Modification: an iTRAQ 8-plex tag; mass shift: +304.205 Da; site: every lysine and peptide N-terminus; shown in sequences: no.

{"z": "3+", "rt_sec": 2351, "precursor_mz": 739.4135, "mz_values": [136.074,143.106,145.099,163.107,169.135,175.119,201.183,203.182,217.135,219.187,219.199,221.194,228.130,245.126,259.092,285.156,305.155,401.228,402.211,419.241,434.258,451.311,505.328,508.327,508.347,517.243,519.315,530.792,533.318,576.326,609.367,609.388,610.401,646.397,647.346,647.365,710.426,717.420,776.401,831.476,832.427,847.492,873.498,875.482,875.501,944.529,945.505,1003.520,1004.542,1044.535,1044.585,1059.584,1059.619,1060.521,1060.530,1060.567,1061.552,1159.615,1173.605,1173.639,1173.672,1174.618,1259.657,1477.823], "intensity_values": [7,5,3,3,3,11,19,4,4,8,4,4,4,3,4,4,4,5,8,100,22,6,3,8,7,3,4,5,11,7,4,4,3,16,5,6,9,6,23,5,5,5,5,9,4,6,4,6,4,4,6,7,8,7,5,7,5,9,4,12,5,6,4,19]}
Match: DVGAEVQGVIAYTTGK 0.99
Molecular formula: C84[13C]14H162N24[15N]2O31
Intensity explained: 23%
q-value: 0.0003
From protein: Pyruvate carboxylase (TEU_10030, A0A097QVY0)
Position in protein: 134-149
Taxon: Thermococcus eurythermalis
Labelled peaks: 136.074 immonium Y, 285.156 VQG internal, 451.311 y1, 508.347 y2, 519.315 b2, 576.326 b3, 609.388 y3, 647.365 b4, 710.426 y4, 776.401 b5, 873.498 y5, 875.482 b6, 944.529 y6, 1003.520 b7, 1060.567 b8, 1159.615 b9
Another precursor seems to contribute: EVLANLDPFR (2+), giving 175.119 y1, 419.241 y3, 533.318 b2, 647.346 y5, 832.427 y7, 945.505 y8, 1044.585 y9

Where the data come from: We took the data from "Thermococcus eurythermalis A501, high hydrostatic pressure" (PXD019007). The sample was taken from Thermococcus eurythermalis. The sample: strain: A501; material: cells; medium: Thermococcales rich medium; genome: CP008887-CP008888. Enzymatic digestion was performed using trypsin. The experiment used TripleTOF 5600 as its mass spectrometer.